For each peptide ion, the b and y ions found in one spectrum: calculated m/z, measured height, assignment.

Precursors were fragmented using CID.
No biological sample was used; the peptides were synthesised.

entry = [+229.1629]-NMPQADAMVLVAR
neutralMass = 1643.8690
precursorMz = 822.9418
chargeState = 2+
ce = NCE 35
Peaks
1470.765 | 80 b12
1399.728 | 60 b11
1301.670 | 210 y12
1300.659 | 90 b10
1187.575 | 120 b9
1170.630 | 999 y11
1088.507 | 100 b8
1073.577 | 60 y10
957.466 | 110 b7
945.519 | 80 y9
886.429 | 549 b6
874.482 | 80 y8
771.402 | 60 b5
759.455 | 739 y7
700.365 | 80 b4
688.417 | 40 y6
651.339 | 50 y12(2+)
585.819 | 30 y11(2+)
572.306 | 40 b3
557.377 | 40 y5
475.254 | 460 b2
473.263 | 10 y9(2+)
458.309 | 50 y4
345.224 | 50 y3
344.213 | 420 b1

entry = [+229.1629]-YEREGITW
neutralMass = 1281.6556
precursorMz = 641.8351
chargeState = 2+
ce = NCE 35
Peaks
1078.573 | 70 b7
977.525 | 160 b6
890.437 | 130 y7
864.441 | 40 b5
807.420 | 20 b4
761.394 | 290 y6
678.377 | 60 b3
605.293 | 30 y5
539.790 | 999 b7(2+)
522.276 | 310 b2
489.266 | 250 b6(2+)
476.250 | 10 y4
432.724 | 180 b5(2+)
404.214 | 180 b4(2+)
393.234 | 100 b1
306.145 | 290 y2
205.097 | 90 y1

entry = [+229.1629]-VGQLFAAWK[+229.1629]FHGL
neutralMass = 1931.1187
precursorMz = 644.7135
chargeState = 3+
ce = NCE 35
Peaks
1158.662 | 20 y8
1102.625 | 20 b8
1087.625 | 40 y7
1016.588 | 70 y6
916.545 | 180 b7
872.509 | 40 b11(2+)
845.508 | 140 b6
830.509 | 120 y5
803.979 | 989 b10(2+)
802.451 | 40 y12(2+)
774.471 | 150 b5
730.445 | 999 b9(2+)
709.911 | 40 y10(2+)
653.369 | 10 y9(2+)
627.403 | 300 b4
579.835 | 60 y8(2+)
544.316 | 120 y7(2+)
514.319 | 110 b3
508.798 | 120 y6(2+)
473.251 | 90 y4
415.758 | 30 y5(2+)
386.260 | 30 b2
329.239 | 30 b1
326.182 | 80 y3

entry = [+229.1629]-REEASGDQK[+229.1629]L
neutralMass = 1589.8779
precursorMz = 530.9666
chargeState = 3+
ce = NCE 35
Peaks
974.474 | 30 b7
947.536 | 20 y7
876.499 | 20 y6
789.467 | 20 y5
732.445 | 20 y4
730.399 | 20 b9(2+)
715.394 | 20 b4
644.357 | 10 b3
617.418 | 290 y3
551.770 | 90 b8(2+)
515.314 | 40 b2
489.360 | 100 y2
487.741 | 999 b7(2+)
474.272 | 70 y7(2+)
438.753 | 30 y6(2+)
430.227 | 320 b6(2+)
401.716 | 40 b5(2+)
386.271 | 30 b1
366.726 | 90 y4(2+)
358.200 | 30 b4(2+)
322.682 | 70 b3(2+)
309.213 | 40 y3(2+)
258.161 | 20 b2(2+)